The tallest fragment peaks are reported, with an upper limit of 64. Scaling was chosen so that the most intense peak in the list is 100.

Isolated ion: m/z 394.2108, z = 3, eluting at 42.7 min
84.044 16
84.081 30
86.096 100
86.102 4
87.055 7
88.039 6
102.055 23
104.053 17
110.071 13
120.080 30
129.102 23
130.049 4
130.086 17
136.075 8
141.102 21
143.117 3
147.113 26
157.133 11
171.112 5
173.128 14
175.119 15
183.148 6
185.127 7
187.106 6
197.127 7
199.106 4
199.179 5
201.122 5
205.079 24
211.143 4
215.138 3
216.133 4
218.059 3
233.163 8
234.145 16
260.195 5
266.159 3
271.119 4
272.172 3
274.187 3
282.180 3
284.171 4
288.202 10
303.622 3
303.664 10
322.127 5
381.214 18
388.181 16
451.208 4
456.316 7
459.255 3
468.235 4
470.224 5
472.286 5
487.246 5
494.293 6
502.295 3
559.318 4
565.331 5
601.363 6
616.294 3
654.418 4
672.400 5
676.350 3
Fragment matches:
y(1) +K: 147.113
y(2) +S: 234.145
y(3) +F: 381.214
y(4) +I: 494.293
y(5) +A: 565.331
b(3) +K[Carbamidomethyl]SD: 388.181
b(4) +V: 487.246
b(5) +E: 616.294
y(1)-H2O: 129.102
y(1)-NH3: 130.086
y(2)-H2O: 216.133
b(4)-NH3: 470.224
a(4): 459.255
immonium E-H2O: 84.044
immonium K-NH3: 84.081
immonium L/I: 86.096
immonium D: 88.039
immonium E: 102.055
immonium F: 120.080
Rank 1: K[Carbamidomethyl]SDVEAIFSK
ID confidence: 50%
Not ruled out: [Carbamidomethyl]-KSDVEAIFSK (prob. 15%); KSD[Carbamidomethyl]VEAIFSK (prob. 5%)
Positional isomers that this scan does not fully resolve.

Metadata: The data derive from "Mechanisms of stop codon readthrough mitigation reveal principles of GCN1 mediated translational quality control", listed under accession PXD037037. Species listed for the study: Caenorhabditis elegans and Homo sapiens. Digestion: trypsin. Fragmentation was carried out by HCD, with Q Exactive HF as the instrument.